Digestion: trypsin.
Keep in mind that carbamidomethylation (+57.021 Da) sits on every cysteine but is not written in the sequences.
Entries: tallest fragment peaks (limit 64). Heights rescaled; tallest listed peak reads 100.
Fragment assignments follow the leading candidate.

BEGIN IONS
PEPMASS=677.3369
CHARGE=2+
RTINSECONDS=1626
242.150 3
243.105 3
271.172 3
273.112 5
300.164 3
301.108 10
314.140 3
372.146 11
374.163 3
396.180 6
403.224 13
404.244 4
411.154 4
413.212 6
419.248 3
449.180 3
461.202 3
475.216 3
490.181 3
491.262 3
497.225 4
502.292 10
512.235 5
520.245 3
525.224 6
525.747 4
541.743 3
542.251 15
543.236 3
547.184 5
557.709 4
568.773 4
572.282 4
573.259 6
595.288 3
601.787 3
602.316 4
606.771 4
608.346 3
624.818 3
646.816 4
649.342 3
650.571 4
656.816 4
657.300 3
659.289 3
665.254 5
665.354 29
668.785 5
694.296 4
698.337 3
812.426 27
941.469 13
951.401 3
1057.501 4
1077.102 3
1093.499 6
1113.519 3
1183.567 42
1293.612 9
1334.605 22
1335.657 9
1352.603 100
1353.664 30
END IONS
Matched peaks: b3 (242.150); AGN internal (243.105); b5-17 (396.180); y4 (403.224); b5 (413.212); y5 (502.292); b6-17 (525.224); b6 (542.251); y6 (665.354); y7 (812.426); y8 (941.469); y11 (1183.567); precursor (1353.664)
Proposed sequence: AVAGNEFYVNAAK (0.99)
Mods: none
Bonds covered: 7 of 12
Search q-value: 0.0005
Observed mass: 1352.659 Da
Peptide ends: one end was not made by the enzyme
Residues whose order the peaks leave open: A1-V2, G4-N5, N10-K13